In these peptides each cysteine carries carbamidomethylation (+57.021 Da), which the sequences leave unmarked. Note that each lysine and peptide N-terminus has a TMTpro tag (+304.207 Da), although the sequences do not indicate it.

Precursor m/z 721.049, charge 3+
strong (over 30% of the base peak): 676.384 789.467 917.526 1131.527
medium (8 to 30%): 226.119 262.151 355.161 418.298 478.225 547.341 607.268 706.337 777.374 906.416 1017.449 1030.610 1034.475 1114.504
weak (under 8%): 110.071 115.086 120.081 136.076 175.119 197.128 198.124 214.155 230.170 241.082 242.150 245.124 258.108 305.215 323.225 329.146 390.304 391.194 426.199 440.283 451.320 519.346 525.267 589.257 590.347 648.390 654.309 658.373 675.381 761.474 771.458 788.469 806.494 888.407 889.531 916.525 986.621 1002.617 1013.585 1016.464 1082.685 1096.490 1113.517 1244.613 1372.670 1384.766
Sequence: LEELQLPQEAVESESR 99%
Formula: C86[13C]7H154N22[15N]2O34
Monoisotopic mass: 2160.1235 Da
Explained intensity: 93%
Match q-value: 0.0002
From protein: Brevican core protein (Bcan, P55068)
Precursor neutral mass: 2160.125 Da
What each peak is: 175.119 y1 | 198.124 internal PQ-CO | 214.155 internal LQ-CO | 226.119 internal PQ | 242.150 internal LQ | 245.124 y2-NH3 | 258.108 internal QE | 262.151 y2 | 305.215 tag ion | 329.146 internal QEA | 355.161 internal PQE | 390.304 a1 | 391.194 y3 | 418.298 b1 | 426.199 internal PQEA | 478.225 y4 | 519.346 a2 | 525.267 internal PQEAV | 547.341 b2 | 589.257 y5-H2O | 607.268 y5 | 648.390 a3 | 654.309 internal PQEAVE | 658.373 b3-H2O | 676.384 b3 | 706.337 y6 | 761.474 a4 | 771.458 b4-H2O | 777.374 y7 | 789.467 b4 | 888.407 y8-H2O | 889.531 a5 | 906.416 y8 | 917.526 b5 | 1002.617 a6 | 1013.585 b6-NH3 | 1016.464 y9-H2O | 1017.449 y9-NH3 | 1030.610 b6 | 1034.475 y9 | 1113.517 y10-H2O | 1114.504 y10-NH3 | 1131.527 y10 | 1244.613 y11 | 1372.670 y12 | 1384.766 b9

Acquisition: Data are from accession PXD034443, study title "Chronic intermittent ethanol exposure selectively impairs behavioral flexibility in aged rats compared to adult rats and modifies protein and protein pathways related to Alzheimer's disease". The sample was taken from Rattus norvegicus. Conditions of this sample: material: hippocampus; time: aged (70 weeks old at start); tmt mix: ethanol gavage and water gavage rats; fraction: 14. The peptides come from proteins digested with trypsin. Instrument for these spectra: Q Exactive HF.